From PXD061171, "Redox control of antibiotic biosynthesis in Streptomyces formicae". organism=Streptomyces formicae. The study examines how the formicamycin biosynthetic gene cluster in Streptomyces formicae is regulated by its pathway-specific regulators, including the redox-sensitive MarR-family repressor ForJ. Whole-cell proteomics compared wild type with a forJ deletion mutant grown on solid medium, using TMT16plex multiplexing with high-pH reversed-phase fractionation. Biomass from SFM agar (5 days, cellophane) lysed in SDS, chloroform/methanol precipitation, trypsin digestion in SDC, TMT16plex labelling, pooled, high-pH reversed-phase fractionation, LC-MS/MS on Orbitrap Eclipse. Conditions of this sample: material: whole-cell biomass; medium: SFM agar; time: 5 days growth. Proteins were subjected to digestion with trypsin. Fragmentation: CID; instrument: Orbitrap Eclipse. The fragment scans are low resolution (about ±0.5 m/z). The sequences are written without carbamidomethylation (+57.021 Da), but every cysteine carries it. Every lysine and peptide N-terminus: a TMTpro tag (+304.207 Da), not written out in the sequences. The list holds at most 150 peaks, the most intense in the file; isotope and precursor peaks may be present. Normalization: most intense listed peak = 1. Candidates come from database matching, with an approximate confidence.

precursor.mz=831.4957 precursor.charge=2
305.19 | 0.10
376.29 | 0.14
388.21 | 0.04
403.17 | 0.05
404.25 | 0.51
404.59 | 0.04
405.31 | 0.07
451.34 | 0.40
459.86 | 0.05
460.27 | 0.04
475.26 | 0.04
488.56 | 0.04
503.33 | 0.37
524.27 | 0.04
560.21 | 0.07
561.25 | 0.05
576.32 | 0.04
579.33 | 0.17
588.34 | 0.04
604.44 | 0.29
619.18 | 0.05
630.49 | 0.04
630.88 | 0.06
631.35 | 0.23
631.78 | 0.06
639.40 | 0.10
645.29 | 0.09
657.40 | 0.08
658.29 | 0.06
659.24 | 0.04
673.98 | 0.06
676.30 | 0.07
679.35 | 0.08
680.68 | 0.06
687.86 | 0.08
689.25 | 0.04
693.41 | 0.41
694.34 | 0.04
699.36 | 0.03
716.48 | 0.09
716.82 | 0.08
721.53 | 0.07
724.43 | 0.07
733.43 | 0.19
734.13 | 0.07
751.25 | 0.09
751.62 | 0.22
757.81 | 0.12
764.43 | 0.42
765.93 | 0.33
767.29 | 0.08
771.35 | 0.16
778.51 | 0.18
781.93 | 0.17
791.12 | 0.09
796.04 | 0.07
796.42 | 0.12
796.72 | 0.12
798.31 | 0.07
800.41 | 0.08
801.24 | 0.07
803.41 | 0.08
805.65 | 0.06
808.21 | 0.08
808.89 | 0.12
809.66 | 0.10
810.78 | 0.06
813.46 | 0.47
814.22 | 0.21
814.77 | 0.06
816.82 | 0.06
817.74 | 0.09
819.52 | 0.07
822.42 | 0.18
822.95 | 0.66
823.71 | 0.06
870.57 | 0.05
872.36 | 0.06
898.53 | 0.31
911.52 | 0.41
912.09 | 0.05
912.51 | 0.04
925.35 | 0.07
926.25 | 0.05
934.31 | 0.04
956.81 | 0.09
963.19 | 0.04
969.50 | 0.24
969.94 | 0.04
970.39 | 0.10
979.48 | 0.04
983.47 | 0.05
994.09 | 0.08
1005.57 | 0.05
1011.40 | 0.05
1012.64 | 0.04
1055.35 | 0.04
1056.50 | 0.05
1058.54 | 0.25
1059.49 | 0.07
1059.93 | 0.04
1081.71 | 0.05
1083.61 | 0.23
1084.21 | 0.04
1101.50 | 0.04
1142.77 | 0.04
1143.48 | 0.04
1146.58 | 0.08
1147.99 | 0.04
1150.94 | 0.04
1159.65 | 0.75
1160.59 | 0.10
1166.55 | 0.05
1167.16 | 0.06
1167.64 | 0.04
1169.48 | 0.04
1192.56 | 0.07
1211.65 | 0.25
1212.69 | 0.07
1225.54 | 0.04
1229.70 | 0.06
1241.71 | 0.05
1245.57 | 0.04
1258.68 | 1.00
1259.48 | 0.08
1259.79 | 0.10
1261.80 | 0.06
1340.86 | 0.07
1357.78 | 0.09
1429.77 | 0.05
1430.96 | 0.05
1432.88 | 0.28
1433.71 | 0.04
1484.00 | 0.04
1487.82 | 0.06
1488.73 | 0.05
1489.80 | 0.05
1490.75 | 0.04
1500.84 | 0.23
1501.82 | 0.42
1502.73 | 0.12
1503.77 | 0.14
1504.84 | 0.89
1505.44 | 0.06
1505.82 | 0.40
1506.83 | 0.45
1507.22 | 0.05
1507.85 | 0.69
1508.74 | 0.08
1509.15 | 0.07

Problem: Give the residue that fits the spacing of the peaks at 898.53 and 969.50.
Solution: Delta = 70.97; match: alanine (A) (residue mass 71.04).

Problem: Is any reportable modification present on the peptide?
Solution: Negative.

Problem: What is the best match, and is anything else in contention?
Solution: {"VVTFFANQK": "very strong"}

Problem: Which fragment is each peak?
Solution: a1 = 376.29; b1 = 404.25; y1 = 451.34; a2 = 475.26; b2 = 503.33; a3 = 576.32; y2 = 579.33; b3 = 604.44; y3 = 693.41; y3 isotope = 694.34; b4-H2O = 733.43; y4 = 764.43; prec-H2O 2+ = 822.95; a5 = 870.57; b5 = 898.53; y5 = 911.52; b6 = 969.50; y6 = 1058.54; y6 isotope = 1059.49; b7 = 1083.61; y7 = 1159.65; y7 isotope = 1160.59; b8 = 1211.65; b8 isotope = 1212.69; y8-NH3 = 1241.71; y8 = 1258.68; y8 isotope = 1259.48

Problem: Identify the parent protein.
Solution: DNA ligase (ligA, A0A291QFV7), residues 521 to 529.

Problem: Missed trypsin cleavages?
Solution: Missed sites: 0.

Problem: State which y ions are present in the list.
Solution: y1, y2, y3, y4, y5, y6, y7 and y8.

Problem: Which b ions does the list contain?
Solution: b1, b2, b3, b5, b6, b7 and b8.